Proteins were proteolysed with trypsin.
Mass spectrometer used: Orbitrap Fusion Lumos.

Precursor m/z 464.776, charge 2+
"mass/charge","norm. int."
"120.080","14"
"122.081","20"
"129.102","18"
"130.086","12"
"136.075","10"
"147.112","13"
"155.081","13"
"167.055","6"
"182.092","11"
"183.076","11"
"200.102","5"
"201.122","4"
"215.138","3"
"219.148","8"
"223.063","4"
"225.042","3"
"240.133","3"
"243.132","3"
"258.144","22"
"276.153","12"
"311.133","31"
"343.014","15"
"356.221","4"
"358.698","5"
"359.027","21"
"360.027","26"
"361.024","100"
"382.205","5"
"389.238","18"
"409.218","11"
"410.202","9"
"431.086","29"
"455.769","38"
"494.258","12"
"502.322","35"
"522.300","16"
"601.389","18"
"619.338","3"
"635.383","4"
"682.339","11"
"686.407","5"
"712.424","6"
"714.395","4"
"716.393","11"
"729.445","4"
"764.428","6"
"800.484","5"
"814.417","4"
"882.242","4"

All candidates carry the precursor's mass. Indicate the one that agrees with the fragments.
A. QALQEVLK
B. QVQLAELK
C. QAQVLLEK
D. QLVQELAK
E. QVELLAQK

C = QAQVLLEK.

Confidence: very strong, 99%
Labelled peaks: [(129.102, "y1-H2O"), (130.086, "y1-NH3"), (147.112, "y1"), (182.092, "b2-H2O"), (183.076, "b2-NH3"), (200.102, "b2"), (215.138, "int LE-CO"), (243.132, "int LE"), (258.144, "y2-H2O"), (276.153, "y2"), (311.133, "b3-NH3"), (356.221, "y6-H2O++"), (389.238, "y3"), (409.218, "b4-H2O"), (410.202, "b4-NH3"), (455.769, "parent-H2O++"), (502.322, "y4"), (522.300, "b5-H2O"), (601.389, "y5"), (635.383, "b6-H2O"), (712.424, "y6-NH3"), (729.445, "y6"), (764.428, "b7-H2O"), (800.484, "y7")]